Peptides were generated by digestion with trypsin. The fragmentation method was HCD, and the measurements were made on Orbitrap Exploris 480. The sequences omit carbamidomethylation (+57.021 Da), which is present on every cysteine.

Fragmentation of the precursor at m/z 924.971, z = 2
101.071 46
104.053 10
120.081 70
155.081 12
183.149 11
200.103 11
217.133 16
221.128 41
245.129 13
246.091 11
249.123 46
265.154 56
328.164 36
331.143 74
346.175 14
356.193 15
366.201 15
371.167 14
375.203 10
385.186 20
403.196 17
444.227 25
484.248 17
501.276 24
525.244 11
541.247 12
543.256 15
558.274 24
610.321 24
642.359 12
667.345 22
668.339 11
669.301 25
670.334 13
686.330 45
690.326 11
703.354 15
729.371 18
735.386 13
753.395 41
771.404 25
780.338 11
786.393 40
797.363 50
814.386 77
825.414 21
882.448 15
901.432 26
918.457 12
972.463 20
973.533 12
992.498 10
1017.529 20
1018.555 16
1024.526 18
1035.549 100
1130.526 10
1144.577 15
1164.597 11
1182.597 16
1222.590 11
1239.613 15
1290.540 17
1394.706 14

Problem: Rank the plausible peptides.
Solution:
* MAQLNQQPLGTGPFTFV (99%)

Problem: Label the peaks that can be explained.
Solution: 101.07 [imm Q], 104.05 [imm M], 120.08 [imm F], 155.08 [internal GP], 200.10 [internal AQ], 217.13 [internal PF-CO], 221.13 [internal FT-CO], 245.13 [internal PF], 249.12 [internal FT], 265.15 [y_2], 328.16 [internal PFT-H2O], 331.14 [b_3], 346.18 [internal PFT], 356.19 [internal QLN], 366.20 [y_3], 371.17 [internal NQQ], 403.20 [internal TGPF], 444.23 [b_4], 484.25 [internal QLNQ], 541.25 [b_5-NH3], 558.27 [b_5], 610.32 [y_5], 667.35 [y_6], 669.30 [b_6-NH3], 686.33 [b_6], 786.39 [a_7], 797.36 [b_7-NH3], 814.39 [b_7], 825.41 [y_8], 1024.53 [b_9], 1035.55 [y_10], 1182.60 [b_11], 1222.59 [b_12-NH3], 1239.61 [b_12]

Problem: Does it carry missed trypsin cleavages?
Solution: The peptide contains none.

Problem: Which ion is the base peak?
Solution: The ion at m/z 1035.549 is y_10, corresponding to the last 10 residues (PLGTGPFTFV), charge 1+.